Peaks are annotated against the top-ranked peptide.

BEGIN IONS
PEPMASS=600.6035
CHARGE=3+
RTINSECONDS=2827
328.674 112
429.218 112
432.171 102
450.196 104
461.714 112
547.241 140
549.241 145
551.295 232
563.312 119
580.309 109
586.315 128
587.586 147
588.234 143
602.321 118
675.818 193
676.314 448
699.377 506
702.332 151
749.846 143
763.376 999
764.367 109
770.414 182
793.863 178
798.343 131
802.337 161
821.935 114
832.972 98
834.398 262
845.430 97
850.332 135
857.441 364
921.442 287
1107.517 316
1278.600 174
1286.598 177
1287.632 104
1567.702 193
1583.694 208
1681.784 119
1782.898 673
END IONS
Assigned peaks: 450.196 (b4+), 551.295 (y4+), 602.321 (y5-CH4SO+), 675.818 (y12++), 699.377 (y6-CH4SO+), 763.376 (y6+), 770.414 (y7-CH4SO+), 834.398 (y7+), 857.441 (y8-CH4SO+), 921.442 (y8+), 1107.517 (y9+), 1567.702 (y14-NH3+)
Top candidate: TNSFGGEWSAPDTM(+15.99)KR, high, 90%
PTMs: oxidation on M14 | Formula: C76H114N22O27S | Monoisotopic mass: 1798.7944 Da | Error: -3.2 ppm | Explained intensity: 45% | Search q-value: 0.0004 | Source protein: Tripartite motif-containing protein 29 (TRIM29, Q14134) | Species: Homo sapiens | Neutral mass: 1798.789 Da | Termini: one end was not made by the enzyme

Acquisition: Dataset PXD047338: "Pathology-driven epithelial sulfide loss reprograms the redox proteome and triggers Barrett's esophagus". Sample from Homo sapiens. The sample: material: esophageal biopsy. Protein digestion was performed with trypsin. Spectra from timsTOF Pro 2.